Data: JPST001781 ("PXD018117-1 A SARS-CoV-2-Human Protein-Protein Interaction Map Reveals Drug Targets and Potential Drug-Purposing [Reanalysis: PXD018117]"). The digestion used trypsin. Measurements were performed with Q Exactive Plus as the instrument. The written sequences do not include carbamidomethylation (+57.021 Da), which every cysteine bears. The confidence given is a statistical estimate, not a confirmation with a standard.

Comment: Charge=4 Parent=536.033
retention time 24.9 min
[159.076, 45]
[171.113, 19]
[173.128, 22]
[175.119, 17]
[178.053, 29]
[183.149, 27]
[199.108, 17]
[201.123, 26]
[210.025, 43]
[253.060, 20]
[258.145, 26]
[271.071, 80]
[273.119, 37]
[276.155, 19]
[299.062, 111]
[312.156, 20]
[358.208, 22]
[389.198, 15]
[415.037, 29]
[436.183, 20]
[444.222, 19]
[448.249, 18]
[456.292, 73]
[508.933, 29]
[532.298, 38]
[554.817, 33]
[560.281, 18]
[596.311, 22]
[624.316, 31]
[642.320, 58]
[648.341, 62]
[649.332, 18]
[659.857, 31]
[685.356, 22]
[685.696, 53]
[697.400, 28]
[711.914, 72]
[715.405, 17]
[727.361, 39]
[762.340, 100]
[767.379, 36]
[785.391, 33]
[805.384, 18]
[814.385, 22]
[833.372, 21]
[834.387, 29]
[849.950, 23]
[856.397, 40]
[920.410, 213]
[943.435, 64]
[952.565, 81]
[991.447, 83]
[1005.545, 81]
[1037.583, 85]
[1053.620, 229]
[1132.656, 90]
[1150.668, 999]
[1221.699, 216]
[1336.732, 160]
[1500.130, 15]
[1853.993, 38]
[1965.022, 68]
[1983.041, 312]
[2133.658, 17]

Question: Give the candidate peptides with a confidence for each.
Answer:
1. SAERPTYDAPTVRPGSPARL (prob. 0.99)

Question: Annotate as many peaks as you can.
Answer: 1150.668 y_11 | 1983.041 y_18 | 1053.620 y_10 | 1221.699 y_12 | 920.410 b_8 | 1336.732 y_13 | 1132.656 y_11-H2O | 991.447 b_9 | 952.565 y_9 | 456.292 y_4 | 1965.022 y_18-H2O | 642.320 b_6 | 159.076 b_2 | 1853.993 y_17 | 624.316 b_6-H2O | 697.400 y_7 | 201.123 int TV | 173.128 int TV-CO | 171.113 int PT-CO | 444.222 b_4 | 805.384 b_7 | 199.108 int PT

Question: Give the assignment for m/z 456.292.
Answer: The ion y_4 accounts for m/z 456.292: the last 4 residues (PARL), charge 1+.

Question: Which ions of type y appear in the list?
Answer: y4, y7, y9, y10, y11, y12, y13, y17 and y18.

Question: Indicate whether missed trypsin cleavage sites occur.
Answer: 1 missed: after R19.